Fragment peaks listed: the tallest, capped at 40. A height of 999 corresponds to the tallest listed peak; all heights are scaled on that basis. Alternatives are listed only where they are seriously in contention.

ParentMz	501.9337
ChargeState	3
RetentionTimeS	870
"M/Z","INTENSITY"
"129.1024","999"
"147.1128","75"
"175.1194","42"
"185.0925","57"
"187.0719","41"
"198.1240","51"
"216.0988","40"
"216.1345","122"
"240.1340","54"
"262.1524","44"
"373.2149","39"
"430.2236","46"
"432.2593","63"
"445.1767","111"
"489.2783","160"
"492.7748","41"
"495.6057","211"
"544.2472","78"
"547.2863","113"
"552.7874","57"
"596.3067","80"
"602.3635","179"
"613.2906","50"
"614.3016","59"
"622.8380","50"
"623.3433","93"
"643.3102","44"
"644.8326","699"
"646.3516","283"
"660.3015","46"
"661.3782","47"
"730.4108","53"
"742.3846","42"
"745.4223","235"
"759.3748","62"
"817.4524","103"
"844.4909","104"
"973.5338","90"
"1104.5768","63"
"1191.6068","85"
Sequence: SKPSMEVVVDREK 0.99
Formula: C63H110N18O22S
Monoisotopic mass: 1502.7763 Da
Precursor error: +2.0 ppm
Backbone bonds with an ion: 10 of 12
Taxon: Cellulophaga lytica
Measured neutral mass: 1502.779 Da
Labelled peaks:
129.1024  y1-H2O
644.8326  y11++
646.3516  y5
745.4223  y6
216.1345  b2
547.2863  y4
445.1767  int. PSME
844.4909  y7
973.5338  y8
1191.6068  y10
596.3067  y10++
544.2472  int. PSMEV
147.1128  y1
432.2593  y3
1104.5768  y9
759.3748  b7
552.7874  y9++
185.0925  int. PS
198.1240  b2-H2O
430.2236  y11+++
660.3015  b6
643.3102  int. PSMEVV
373.2149  y6++

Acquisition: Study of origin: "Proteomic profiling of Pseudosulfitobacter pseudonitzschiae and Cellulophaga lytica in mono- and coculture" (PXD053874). The study's record names Cellulophaga lytica and Pseudosulfitobacter pseudonitzschiae. Sample details: material: cells from agar colonies; medium: RMAR agar (1.2% agar). Proteins were proteolysed with trypsin. Spectra were recorded on Orbitrap Exploris 480 using HCD fragmentation.